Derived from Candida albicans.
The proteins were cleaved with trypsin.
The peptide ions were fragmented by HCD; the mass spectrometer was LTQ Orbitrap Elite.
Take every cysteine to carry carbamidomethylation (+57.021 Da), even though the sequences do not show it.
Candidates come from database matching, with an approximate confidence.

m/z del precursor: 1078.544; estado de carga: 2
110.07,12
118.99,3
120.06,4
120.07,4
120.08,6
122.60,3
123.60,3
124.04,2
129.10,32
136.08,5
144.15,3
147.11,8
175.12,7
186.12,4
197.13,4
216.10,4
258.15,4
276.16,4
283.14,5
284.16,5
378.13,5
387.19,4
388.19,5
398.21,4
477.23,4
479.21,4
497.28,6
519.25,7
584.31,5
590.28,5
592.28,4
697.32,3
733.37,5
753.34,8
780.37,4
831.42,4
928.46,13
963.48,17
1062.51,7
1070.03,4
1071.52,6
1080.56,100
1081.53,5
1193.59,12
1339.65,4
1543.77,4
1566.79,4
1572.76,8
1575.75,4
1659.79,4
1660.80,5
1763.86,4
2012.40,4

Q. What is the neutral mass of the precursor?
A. 2155.073 Da, i.e. (m/z − 1.00728) × 2.

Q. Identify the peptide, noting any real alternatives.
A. DGKPVSPFHDIPLYANEEK, confident, 99%

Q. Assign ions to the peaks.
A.
H immonium 110.07
F immonium 120.08
y1-H2O 129.10
Y immonium 136.08
y1 147.11
y2-H2O 258.15
y2 276.16
b3-H2O 283.14
y3-H2O 387.19
b4 398.21
b5 497.28
y4 519.25
b6 584.31
y5 590.28
y6 753.34
y16++ 928.46
y8 963.48
b10-H2O 1062.51
parent-NH3++ 1070.03
b11 1193.59
b14 1566.79
y13 1572.76
y14 1659.79
y14 13C 1660.80

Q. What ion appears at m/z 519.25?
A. m/z 519.25 represents y4, namely the last 4 residues (NEEK), charge 1+.

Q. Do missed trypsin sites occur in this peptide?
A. Zero.

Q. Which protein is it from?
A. Inorganic pyrophosphatase (IPP1, A0A8H6BUX0), residues 24 to 42.